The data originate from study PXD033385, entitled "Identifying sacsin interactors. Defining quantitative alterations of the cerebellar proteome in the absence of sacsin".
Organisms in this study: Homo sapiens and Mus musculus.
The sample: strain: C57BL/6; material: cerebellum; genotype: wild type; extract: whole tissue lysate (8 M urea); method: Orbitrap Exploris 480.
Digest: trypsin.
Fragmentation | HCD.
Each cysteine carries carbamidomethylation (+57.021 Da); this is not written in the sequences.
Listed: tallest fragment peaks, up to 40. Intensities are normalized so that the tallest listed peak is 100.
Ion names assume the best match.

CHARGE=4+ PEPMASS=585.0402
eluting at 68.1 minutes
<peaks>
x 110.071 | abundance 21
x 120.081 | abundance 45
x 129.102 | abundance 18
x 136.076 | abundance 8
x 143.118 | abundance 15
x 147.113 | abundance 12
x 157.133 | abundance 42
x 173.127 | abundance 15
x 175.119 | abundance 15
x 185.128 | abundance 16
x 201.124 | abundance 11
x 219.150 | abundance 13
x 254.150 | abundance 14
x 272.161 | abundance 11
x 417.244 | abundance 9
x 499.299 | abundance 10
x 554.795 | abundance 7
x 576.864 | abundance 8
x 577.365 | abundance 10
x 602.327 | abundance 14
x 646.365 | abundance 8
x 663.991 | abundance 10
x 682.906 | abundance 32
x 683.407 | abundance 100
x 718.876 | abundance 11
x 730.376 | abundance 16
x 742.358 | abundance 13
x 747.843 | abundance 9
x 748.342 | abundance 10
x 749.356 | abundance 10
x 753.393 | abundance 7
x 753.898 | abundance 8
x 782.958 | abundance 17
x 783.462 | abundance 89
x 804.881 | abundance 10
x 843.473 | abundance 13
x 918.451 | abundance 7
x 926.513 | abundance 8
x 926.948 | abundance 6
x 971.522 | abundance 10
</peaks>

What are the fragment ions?
y1 +R at 175.119 | y3 +LE at 417.244 | y5 +GQ at 602.327 | y6 +Q at 730.376 | y7 +L at 843.473 | y8 +Q at 971.522 | y9(2+) +H at 554.795 | y12(2+) +EEM at 749.356 | y15(2+) +NLQ at 926.948 | y16(3+) +H at 663.991 | b2 +LS at 201.124 | b12(2+) at 747.843 | y13-NH3(2+) at 804.881 | y15-NH3(2+) at 918.451 | a2 at 173.127 | imm(H) at 110.071 | imm(F) at 120.081 | b12(2+) iso1 at 748.342

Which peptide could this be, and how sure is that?
LSFHNLQEEMHQLQGQLER 99%

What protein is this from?
Golgb1 protein (Golgb1, B2RWW2, Mus musculus), residues 341 to 359.

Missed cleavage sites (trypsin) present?
No site was missed.